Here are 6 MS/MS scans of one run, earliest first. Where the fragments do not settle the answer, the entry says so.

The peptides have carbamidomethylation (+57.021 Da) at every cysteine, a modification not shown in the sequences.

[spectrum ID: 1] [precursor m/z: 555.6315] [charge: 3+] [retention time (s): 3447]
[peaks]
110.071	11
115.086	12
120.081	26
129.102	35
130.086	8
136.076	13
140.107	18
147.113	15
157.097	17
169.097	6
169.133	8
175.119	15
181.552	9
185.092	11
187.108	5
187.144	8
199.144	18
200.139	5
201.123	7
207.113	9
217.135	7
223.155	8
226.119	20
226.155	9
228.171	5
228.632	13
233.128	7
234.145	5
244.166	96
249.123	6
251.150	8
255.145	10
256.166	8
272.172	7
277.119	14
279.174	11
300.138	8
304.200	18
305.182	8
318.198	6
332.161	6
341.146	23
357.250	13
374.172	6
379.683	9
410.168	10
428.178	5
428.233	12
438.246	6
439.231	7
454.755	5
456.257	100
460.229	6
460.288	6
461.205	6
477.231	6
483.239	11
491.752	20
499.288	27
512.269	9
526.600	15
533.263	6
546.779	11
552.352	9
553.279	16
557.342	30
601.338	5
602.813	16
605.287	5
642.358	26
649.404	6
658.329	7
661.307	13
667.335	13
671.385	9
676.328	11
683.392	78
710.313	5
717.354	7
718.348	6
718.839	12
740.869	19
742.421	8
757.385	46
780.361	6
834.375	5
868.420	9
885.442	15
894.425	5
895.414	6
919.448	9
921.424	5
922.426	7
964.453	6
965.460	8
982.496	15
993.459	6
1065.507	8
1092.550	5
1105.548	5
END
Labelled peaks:
y1	175.119
y2	272.172
y4	456.257
y4^2	228.632
y6	642.358
y7	757.385
y8	885.442
y9	982.496
y9^2	491.752
b2	200.139
b5	552.352
b6	683.392
b8^2	454.755
b9^2	512.269
y2-17	255.145
y4-18	438.246
y4-17	439.231
y8-17	868.420
y9-17^2	483.239
b10-18	1092.550
b10-18^2	546.779
internal PAM	300.138
internal PQD	341.146
internal PQDS	428.178
Top hit: KAK(+56.03)PAMPQDSVPSPR
P(correct): 0.60
Other candidates: K(+56.03)AKPAMPQDSVPSPR, probability 0.30

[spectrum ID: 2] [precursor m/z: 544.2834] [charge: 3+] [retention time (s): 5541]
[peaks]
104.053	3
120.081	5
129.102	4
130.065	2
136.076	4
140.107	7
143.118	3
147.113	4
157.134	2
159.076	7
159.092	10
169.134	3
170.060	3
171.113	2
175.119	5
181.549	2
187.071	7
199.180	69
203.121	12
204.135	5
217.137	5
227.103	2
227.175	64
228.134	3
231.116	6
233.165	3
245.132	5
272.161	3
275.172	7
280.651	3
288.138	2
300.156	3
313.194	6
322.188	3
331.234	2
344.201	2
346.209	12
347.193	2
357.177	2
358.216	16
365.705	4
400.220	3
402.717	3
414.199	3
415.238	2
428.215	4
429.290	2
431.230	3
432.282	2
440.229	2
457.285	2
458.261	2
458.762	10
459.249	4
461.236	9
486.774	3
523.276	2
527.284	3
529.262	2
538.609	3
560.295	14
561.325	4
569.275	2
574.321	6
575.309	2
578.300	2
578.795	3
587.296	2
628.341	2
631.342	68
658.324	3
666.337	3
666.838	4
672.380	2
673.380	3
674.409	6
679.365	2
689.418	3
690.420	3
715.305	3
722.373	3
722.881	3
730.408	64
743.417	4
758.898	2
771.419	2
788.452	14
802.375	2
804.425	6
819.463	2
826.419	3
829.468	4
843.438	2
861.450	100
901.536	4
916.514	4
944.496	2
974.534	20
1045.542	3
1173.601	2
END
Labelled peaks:
y1	175.119
y2	322.188
y3	459.249
y4	560.295
y4^2	280.651
y5	673.380
y6^2	365.705
y7	829.468
y7^2	415.238
y8	944.496
y9	1045.542
y9^2	523.276
y10	1173.601
y11^2	679.365
y12^2	722.881
b6	802.375
y10-18^2	578.300
y10-17^2	578.795
b3-18	440.229
b4-17	569.275
prec-17^3	538.609
immonium F	120.081
immonium W	159.092
Top hit: WSK(+56.03)QTDVGITHFR
P(correct): 0.75

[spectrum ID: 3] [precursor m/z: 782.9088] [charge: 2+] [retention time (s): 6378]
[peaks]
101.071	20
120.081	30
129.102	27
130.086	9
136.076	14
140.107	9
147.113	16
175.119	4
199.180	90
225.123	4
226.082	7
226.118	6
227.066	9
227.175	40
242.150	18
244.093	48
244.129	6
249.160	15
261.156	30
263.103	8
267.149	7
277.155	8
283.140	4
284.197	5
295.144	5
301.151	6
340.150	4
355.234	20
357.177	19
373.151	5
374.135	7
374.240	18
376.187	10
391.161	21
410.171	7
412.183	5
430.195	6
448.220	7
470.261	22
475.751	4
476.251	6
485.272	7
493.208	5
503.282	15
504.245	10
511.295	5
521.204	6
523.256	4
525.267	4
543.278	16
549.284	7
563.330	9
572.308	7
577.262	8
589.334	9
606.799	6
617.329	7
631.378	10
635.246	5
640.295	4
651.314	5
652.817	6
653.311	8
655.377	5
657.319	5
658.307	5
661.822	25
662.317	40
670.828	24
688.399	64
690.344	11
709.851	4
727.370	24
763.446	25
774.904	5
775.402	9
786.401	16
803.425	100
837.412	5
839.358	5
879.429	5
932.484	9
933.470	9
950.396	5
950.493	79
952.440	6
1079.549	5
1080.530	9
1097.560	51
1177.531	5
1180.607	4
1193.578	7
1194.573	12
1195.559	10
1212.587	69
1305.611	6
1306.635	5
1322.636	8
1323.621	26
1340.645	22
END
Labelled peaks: -
Top hit: no peptide assigned

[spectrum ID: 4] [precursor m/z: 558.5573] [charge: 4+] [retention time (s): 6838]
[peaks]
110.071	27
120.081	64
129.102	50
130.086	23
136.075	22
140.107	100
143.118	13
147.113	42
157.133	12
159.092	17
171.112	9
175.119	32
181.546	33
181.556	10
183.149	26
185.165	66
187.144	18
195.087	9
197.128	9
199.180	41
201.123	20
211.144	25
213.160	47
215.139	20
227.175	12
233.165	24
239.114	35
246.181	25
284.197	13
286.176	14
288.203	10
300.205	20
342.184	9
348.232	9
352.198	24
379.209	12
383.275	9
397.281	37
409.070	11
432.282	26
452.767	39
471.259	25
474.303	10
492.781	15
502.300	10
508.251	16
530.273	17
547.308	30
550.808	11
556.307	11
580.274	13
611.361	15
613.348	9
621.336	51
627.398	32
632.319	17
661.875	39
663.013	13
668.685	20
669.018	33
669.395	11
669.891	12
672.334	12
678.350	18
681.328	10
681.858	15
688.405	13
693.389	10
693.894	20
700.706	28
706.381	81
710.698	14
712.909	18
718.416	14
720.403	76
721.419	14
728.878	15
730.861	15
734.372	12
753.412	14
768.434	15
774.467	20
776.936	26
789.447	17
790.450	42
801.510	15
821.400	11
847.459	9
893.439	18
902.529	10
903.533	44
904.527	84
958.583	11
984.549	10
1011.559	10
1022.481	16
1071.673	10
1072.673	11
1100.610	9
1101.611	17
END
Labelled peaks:
y1	147.113
y2	246.181
y4	432.282
y5	547.308
y6	678.350
y8	893.439
y9	1022.481
y10^2	580.274
y11^2	672.334
y12^2	728.878
y16^3	668.685
y17^3	706.381
b2	227.175
b3	383.275
b5	627.398
b6	774.467
b8	1071.673
b10^2	669.395
b11^2	712.909
b12^2	776.936
y1-18	129.102
y1-17	130.086
a2	199.180
internal SVV	286.176
immonium H	110.071
immonium F	120.081
y16^3 13C	669.018
b10^2 13C	669.891
b8 13C	1072.673
Top hit: IIRPFFLK(+56.03)HESQMDSVVK selected as M+1
P(correct): 0.90

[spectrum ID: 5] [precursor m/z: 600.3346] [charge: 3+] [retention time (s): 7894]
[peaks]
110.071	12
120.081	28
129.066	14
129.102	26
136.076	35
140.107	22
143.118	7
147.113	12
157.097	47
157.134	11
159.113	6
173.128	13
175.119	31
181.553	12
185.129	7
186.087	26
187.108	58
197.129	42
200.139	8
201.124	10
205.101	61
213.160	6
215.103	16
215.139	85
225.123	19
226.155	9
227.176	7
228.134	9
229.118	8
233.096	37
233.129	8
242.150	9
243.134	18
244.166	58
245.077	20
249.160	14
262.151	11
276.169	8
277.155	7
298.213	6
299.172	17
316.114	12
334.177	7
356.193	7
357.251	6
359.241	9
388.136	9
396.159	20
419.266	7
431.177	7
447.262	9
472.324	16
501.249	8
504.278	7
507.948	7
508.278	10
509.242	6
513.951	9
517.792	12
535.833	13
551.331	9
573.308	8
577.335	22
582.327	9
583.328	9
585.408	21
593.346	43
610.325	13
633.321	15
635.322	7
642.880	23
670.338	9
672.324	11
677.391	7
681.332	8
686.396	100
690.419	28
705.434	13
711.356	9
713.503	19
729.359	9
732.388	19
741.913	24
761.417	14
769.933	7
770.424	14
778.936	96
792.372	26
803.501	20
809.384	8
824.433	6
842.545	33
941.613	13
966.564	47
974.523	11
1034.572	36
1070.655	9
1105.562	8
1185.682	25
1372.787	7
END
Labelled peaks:
y1	175.119
y2	359.241
y3	472.324
y4	585.408
y5	713.503
y6	842.545
y7	941.613
y8	1070.655
y8^2	535.833
y9	1185.682
y9^2	593.346
y10^2	642.880
y11^2	686.396
y13^2	778.936
b2	243.134
y11-18^2	677.391
y12-17^2	741.913
y13-18^2	769.933
y13-17^2	770.424
b2-18	225.123
a2	215.139
internal IGQ	299.172
internal SVDE	431.177
Top hit: EIGQSVDEVEKLIK(+56.03)R
P(correct): 0.90

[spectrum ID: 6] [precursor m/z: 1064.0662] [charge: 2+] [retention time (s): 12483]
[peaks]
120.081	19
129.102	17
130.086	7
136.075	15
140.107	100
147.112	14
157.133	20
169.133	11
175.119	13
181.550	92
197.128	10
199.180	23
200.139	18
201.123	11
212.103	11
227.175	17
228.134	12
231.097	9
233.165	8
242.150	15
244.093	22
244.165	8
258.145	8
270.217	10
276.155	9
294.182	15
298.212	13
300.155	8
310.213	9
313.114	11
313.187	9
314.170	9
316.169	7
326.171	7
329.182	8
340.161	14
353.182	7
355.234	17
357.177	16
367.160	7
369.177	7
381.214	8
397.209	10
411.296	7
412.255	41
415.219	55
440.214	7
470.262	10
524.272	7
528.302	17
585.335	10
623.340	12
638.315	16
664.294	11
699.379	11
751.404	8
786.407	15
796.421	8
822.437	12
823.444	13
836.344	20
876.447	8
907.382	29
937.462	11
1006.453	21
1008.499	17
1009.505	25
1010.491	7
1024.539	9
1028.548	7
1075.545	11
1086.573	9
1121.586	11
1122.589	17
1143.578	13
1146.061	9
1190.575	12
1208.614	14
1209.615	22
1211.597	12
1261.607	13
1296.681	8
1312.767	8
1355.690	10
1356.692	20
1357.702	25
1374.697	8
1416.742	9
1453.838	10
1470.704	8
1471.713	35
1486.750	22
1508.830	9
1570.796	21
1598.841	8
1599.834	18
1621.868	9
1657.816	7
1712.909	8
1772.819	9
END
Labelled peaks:
y1	147.112
y3	381.214
y5	623.340
y6	786.407
y8	1028.548
y9	1143.578
y11	1357.702
y12	1486.750
y13	1599.834
y14	1712.909
b2	231.097
b3	415.219
b4	528.302
y1-18	129.102
y1-17	130.086
y2-18	200.139
y2-17	201.123
b3-18	397.209
b10-17	1211.597
immonium Y	136.075
Top hit: TEK(+56.03)LLETIDQ(+0.98)LYLEYAK
P(correct): 0.50
Other candidates: TEK(+56.03)LLETIDQLYLEYAK selected as M+1, probability 0.40

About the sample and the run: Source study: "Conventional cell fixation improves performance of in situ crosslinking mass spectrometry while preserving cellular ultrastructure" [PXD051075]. The study covers Escherichia coli and Homo sapiens. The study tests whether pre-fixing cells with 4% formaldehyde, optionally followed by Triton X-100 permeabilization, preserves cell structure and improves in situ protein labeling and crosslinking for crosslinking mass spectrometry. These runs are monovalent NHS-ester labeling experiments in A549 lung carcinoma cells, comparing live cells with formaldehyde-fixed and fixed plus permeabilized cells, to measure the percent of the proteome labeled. Sample details: strain: A549; material: cells; treatment: 4% formaldehyde fixation; dose: 1 mM labeling reagent; time: 30 min labeling; medium: Ham's F-12K with 10% FBS. Digestion was done with trypsin. The peptide ions were fragmented by HCD; the mass spectrometer was Orbitrap Eclipse.